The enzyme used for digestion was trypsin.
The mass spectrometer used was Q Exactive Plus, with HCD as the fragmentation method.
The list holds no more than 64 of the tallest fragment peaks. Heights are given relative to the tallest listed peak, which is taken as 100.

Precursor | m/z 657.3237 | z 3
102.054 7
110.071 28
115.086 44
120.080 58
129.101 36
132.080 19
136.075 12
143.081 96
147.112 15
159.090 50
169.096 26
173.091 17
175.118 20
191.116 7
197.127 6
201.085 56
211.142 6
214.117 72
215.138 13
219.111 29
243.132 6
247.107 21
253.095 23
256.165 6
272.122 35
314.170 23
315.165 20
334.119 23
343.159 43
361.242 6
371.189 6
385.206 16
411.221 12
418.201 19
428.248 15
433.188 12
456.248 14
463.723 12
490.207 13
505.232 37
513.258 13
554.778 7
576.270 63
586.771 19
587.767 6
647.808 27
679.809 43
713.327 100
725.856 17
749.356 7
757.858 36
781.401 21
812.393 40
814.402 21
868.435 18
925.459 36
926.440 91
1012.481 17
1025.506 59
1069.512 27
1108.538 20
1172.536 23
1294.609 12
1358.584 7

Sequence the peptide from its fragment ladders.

A neutral mass of 1968.949 Da follows from the precursor at m/z 657.3237 with charge 3+.

y ions read from the C-terminal end; the starting point is water plus a proton (19.018):
y1 175.118: +156.100 = R
y? 418.201: +243.083 = a gap that fits D + Q, or E + N, or G + W (order open)
y? 505.232: +87.031 = S
y? 576.270: +71.038 = A
y? 713.327: +137.057 = H
y? 812.393: +99.066 = V
y? 926.440: +114.047 = N
y? 1025.506: +99.066 = V
y? 1172.536: +147.030 = M(+15.99)
Beyond the last y ion, up to the whole peptide (MH+): 797.42 = a stretch that the mass alone does not identify

Take a proton (1.007) as the start and read the b series from the N-terminus:
b2 143.081: +142.074 = possibly A + A
b3 214.117: +71.036 = A
b4 343.159: +129.042 = E
b5 456.248: +113.089 = L/I
b6 513.258: +57.010 = G

Given the precursor mass, the b ion at 513.258 and the y ion at 1172.536 break bonds that are 285.17 apart: a stretch that the mass alone does not identify

So far the sequence reads [gap 142.074]AELG[gap 285.17]M[Oxidation]VNVHAS[gap 243.083]R, with masses in place of the unread parts. Mass does not tell L from I, so L stands for either.

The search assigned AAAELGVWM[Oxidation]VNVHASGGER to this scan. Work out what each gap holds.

AA weighs 142.074, for the gap of 142.074.
VW weighs 285.148, for the gap of 285.17.
GGE weighs 243.086, for the gap of 243.083.
The whole peptide comes to 1968.948 Da, against 1968.949 measured.

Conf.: firm
Identified fragments: immonium E = 102.054 | immonium H = 110.071 | a2 = 115.086 | b2 = 143.081 | immonium W = 159.090 | AE-CO internal = 173.091 | y1 = 175.118 | AE internal = 201.085 | b3 = 214.117 | EL-CO internal = 215.138 | EL internal = 243.132 | AAE internal = 272.122 | AEL internal = 314.170 | a4 = 315.165 | WM[Oxidation] internal = 334.119 | b4 = 343.159 | AELG internal = 371.189 | AAEL internal = 385.206 | y4 = 418.201 | a5 = 428.248 | VWM[Oxidation] internal = 433.188 | b5 = 456.248 | y9²⁺ = 463.723 | GVWM[Oxidation] internal = 490.207 | y5 = 505.232 | b6 = 513.258 | y11-CH4SO²⁺ = 554.778 | y6 = 576.270 | y11²⁺ = 586.771 | y12²⁺ = 679.809 | y7 = 713.327 | y14-CH4SO²⁺ = 725.856 | y14²⁺ = 757.858 | y8 = 812.393 | y15²⁺ = 814.402 | y9 = 926.440 | y10 = 1025.506 | y11-CH4SO = 1108.538 | y11 = 1172.536